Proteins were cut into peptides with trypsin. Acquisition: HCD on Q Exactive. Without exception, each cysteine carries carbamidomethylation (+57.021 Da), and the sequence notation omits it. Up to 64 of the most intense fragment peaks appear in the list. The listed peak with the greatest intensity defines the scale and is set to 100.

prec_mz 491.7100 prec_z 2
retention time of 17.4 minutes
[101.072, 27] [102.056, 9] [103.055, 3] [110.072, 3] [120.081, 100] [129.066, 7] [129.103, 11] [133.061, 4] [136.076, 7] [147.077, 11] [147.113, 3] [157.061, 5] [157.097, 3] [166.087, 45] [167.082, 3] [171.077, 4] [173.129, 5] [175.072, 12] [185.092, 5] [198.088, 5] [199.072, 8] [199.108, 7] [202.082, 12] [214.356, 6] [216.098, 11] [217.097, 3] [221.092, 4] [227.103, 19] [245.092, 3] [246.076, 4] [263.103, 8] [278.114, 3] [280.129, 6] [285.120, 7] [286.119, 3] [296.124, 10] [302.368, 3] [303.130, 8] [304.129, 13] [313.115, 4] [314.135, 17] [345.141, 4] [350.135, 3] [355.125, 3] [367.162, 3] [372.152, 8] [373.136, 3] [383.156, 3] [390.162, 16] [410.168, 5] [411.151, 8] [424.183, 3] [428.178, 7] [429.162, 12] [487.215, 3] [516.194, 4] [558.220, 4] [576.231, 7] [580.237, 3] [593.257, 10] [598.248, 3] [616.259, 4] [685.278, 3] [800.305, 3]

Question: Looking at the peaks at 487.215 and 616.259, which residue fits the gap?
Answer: Peak-to-peak difference 129.044; matches glutamate (E), residue mass 129.043.

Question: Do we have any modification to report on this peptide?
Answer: None.

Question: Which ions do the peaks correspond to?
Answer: imm. Q 101.072, imm. E 102.056, imm. F 120.081, a2 147.077, b2-H2O 157.061, int SP-CO 157.097, y1 166.087, int SP-H2O 167.082, b2 175.072, int SP 185.092, int SQ-H2O 198.088, int PE-CO 199.108, int SN 202.082, int SQ 216.098, int PE 227.103, y2-NH3 263.103, y2 280.129, b3-H2O 285.120, int SPE-H2O 296.124, b3 303.130, int SPE 314.135, y3-NH3 350.135, y3 367.162, b4-H2O 372.152, b4-NH3 373.136, b4 390.162, int PESN 428.178, b5 487.215, y5-NH3 576.231, y5 593.257, b6-H2O 598.248, b6 616.259, b7-H2O 685.278, b8-NH3 800.305

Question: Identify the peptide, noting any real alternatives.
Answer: SSQSPESNF - confident

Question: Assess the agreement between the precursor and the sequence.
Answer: The m/z calculates to 491.7093, so the error is +1.5 ppm.

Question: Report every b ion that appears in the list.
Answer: b2, b3, b4, b5 and b6.

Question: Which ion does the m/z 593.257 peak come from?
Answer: At m/z 593.257 the ion is y5, which denotes the last 5 residues (PESNF), charge 1+.